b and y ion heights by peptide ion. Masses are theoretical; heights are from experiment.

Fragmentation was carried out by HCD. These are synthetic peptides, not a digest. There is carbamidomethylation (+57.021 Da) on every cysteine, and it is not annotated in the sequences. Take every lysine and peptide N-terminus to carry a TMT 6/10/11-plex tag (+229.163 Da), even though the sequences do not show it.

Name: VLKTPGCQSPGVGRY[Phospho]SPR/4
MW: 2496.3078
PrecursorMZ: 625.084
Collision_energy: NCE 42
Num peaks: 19
175.1190 519 y(1)
272.1717 230 y(2)
329.2386 360 b(1)
359.2037 140 y(3)
400.2939 390 b(3)^2
408.1816 180 y(6)^2
442.3227 210 b(2)
450.8178 999 b(4)^2
457.7158 90 y(7)^2
527.8549 480 b(6)^2
534.7529 400 y(9)^2
578.2690 90 y(10)^2
602.2334 120 y(4)
607.8702 430 b(7)^2
671.8995 380 b(8)^2
715.4155 150 b(9)^2
723.6994 100 y(17)^3
799.3507 330 y(14)^2
1068.4987 120 y(9)

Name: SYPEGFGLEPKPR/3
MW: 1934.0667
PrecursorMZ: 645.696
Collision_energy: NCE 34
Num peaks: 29
175.1190 60 y(1)
272.1717 120 y(2)
317.2022 210 b(1)
363.7448 999 y(4)^2
428.2661 60 y(5)^2
480.2656 360 b(2)
484.8082 50 y(6)^2
513.3189 120 y(7)^2
586.8531 70 y(8)^2
615.3638 460 y(9)^2
629.4296 10 y(3)
679.8851 20 y(10)^2
706.3609 220 b(4)
726.4824 420 y(4)
728.4115 639 y(11)^2
763.3824 270 b(5)
809.9432 210 y(12)^2
832.4584 130 b(11)^2
855.5250 80 y(5)
880.9848 70 b(12)^2
910.4508 80 b(6)
967.4723 260 b(7)
1025.6305 70 y(7)
1080.5563 80 b(8)
1172.6989 20 y(8)
1209.5989 180 b(9)
1229.7203 40 y(9)
1358.7629 20 y(10)
1455.8157 20 y(11)

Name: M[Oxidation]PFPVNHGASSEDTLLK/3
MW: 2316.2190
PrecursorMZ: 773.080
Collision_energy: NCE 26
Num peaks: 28
376.2757 669 y(1)
377.2056 170 b(1)
489.3598 899 y(2)
534.7786 609 b(7)^2
563.2892 589 b(8)^2
598.8078 999 b(9)^2
602.4438 310 y(3)
621.3268 110 b(3)
642.3239 450 b(10)^2
685.8398 150 b(11)^2
693.8749 500 y(11)^2
703.4915 529 y(4)
750.3611 390 b(12)^2
750.8964 529 y(12)^2
807.8746 869 b(13)^2
817.4479 110 b(5)
818.5185 529 y(5)
848.9570 130 y(14)^2
858.3984 539 b(14)^2
914.9405 859 b(15)^2
931.4909 519 b(6)
947.5611 150 y(6)
971.0176 430 y(16)^2
971.4825 909 b(16)^2
1034.5931 500 y(7)
1121.6251 509 y(8)
1192.6622 290 y(9)
1249.6837 559 y(10)

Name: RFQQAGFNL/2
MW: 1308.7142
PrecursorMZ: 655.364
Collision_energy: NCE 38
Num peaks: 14
132.1019 160 y(1)
246.1448 230 y(2)
386.2713 200 b(1)
395.2321 250 b(4)^2
430.7506 330 b(5)^2
459.2614 829 b(6)^2
532.7956 440 b(7)^2
589.8170 999 b(8)^2
661.3983 140 b(3)
789.4569 150 b(4)
860.4940 80 b(5)
917.5154 410 b(6)
1064.5839 130 b(7)
1178.6268 80 b(8)

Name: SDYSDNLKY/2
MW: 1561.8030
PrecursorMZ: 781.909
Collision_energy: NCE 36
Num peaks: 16
182.0812 10 y(1)
317.2022 160 b(1)
432.2292 999 b(2)
539.3391 460 y(2)
595.2925 210 b(3)
652.4232 180 y(3)
682.3245 150 b(4)
691.3718 320 b(8)^2
766.4661 509 y(4)
797.3515 989 b(5)
881.4930 100 y(5)
911.3944 559 b(6)
968.5250 190 y(6)
1024.4785 300 b(7)
1131.5884 250 y(7)
1246.6154 100 y(8)

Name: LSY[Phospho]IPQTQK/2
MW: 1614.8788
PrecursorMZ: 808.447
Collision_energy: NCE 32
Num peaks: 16
343.2543 380 b(1)
376.2757 300 y(1)
415.7503 30 y(5)^2
430.2863 130 b(2)
504.3343 120 y(2)
605.3820 210 y(3)
673.3160 230 b(3)
733.4406 30 y(4)
786.4000 599 b(4)
830.4933 999 y(5)
943.5774 120 y(6)
1011.5114 110 b(6)
1112.5591 20 b(7)
1186.6071 40 y(7)
1240.6177 40 b(8)
1273.6390 150 y(8)

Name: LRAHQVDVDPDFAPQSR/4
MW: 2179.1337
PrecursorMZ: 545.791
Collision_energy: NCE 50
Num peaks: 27
175.1190 300 y(1)
244.1348 160 y(4)^2
250.1813 40 b(2)^2
262.1510 140 y(2)
279.1748 20 b(5)^3
285.6999 10 b(3)^2
343.2543 50 b(1)
350.5400 20 b(7)^3
354.2293 360 b(4)^2
390.2096 230 y(3)
418.2586 400 b(5)^2
467.7928 110 b(6)^2
487.2623 829 y(4)
499.3554 70 b(2)
525.3063 999 b(7)^2
558.2994 170 y(5)
570.3925 40 b(3)
574.8405 60 b(8)^2
632.3540 220 b(9)^2
705.3679 130 y(6)
707.4514 120 b(4)
738.3939 10 b(11)^2
820.3948 40 y(7)
835.5100 40 b(5)
934.5784 10 b(6)
1049.6053 110 b(7)
1263.7007 30 b(9)

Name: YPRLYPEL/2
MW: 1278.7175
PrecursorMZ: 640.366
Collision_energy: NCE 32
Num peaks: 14
132.1019 50 y(1)
261.1445 50 y(2)
358.1973 979 y(3)
380.2394 120 b(4)^2
393.2336 569 b(1)
461.7710 500 b(5)^2
510.2974 160 b(6)^2
521.2606 150 y(4)
574.8187 999 b(7)^2
646.3874 70 b(3)
759.4715 30 b(4)
887.4985 549 y(7)
922.5348 130 b(5)
1148.6301 50 b(7)